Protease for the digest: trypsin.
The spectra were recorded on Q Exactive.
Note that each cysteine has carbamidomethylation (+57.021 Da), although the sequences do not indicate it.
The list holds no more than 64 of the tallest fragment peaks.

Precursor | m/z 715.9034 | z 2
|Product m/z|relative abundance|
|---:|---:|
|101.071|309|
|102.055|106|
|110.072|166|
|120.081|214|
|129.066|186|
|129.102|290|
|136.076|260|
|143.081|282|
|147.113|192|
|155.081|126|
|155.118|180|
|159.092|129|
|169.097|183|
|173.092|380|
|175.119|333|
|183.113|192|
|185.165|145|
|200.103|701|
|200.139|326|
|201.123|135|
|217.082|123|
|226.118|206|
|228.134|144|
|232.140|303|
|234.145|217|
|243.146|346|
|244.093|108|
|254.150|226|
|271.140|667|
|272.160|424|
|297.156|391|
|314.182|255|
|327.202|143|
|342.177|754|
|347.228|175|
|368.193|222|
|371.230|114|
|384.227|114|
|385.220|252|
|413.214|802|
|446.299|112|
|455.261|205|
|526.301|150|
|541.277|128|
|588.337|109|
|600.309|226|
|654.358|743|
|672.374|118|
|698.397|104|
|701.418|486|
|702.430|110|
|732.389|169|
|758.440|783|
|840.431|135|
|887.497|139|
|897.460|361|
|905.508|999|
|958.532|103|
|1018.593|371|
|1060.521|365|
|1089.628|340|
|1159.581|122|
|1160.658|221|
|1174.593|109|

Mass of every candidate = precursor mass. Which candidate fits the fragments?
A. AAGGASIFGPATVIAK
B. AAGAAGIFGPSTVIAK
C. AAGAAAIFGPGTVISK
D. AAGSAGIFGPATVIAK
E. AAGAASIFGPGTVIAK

C; AAGAAAIFGPGTVISK. How many b and y ions match? 3 for A, 7 for B, 16 for C, 3 for D and 7 for E.

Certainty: 0.99
Ion assignments: 147.113 [y1]; 234.145 [y2]; 347.228 [y3]; 446.299 [y4]; 701.418 [y7]; 758.440 [y8]; 905.508 [y9]; 1018.593 [y10]; 1089.628 [y11]; 1160.658 [y12]; 143.081 [b2]; 200.103 [b3]; 271.140 [b4]; 342.177 [b5]; 413.214 [b6]; 526.301 [b7]; 129.102 [y1-H2O]; 887.497 [y9-H2O]; 243.146 [a4]; 314.182 [a5]; 385.220 [a6]; 101.071 [int AG-CO]; 129.066 [int AG]; 155.081 [int GP]; 183.113 [int TV-H2O]; 201.123 [int TV]; 327.202 [int AAAI]; 371.230 [int GTVI]; 120.081 [imm. F]